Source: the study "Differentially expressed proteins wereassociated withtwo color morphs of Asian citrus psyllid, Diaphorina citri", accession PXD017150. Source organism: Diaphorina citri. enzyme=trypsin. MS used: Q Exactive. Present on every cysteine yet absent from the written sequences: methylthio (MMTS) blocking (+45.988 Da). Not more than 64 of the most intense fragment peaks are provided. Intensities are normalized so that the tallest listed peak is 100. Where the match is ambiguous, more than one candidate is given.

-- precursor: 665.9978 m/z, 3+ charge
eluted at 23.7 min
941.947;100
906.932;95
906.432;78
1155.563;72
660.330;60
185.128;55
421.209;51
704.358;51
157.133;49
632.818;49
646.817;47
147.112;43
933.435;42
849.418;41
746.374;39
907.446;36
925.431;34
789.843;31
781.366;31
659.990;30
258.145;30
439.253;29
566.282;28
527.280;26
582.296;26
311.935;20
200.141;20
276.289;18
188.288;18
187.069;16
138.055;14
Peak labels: no ion series assigned
Possible sequences: unknown